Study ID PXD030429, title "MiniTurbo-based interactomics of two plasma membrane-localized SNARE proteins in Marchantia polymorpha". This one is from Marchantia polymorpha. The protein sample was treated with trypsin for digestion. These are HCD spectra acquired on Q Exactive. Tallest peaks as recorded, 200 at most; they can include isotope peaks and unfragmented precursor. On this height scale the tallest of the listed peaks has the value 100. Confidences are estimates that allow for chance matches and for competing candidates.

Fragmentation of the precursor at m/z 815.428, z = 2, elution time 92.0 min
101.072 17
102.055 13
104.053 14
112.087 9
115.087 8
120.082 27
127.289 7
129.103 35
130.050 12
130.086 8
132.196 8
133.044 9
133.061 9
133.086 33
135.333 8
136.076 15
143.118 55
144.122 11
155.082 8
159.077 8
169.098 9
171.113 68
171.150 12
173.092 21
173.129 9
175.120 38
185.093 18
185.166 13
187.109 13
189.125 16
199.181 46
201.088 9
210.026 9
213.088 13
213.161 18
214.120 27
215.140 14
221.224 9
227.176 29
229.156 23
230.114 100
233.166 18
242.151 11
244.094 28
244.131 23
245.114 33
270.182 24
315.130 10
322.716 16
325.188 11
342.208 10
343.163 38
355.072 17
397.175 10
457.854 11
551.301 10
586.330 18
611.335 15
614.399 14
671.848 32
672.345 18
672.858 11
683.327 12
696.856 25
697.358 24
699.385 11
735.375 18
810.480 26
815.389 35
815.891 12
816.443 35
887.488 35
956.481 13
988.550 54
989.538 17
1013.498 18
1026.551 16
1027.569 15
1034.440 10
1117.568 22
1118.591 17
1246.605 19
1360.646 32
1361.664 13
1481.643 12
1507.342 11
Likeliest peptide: AVVNEETASDVNLLR
Est. probability: 0.99
Other contenders: -
Formula: C68H116N20O26; Intensity explained: 28%; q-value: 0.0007
Assignments: 175.12 is y1, 614.40 is y5, 887.49 is y8, 988.55 is y9, 1117.57 is y10, 1246.61 is y11, 1360.65 is y12, 171.11 is b2, 270.18 is b3, 671.85 is y12-H2O^2+, 143.12 is a2, 343.16 is internal-VNE, 102.06 is immonium E, 112.09 is immonium R-NH3, 144.12 is a2 isotope, 672.35 is y12-H2O^2+ isotope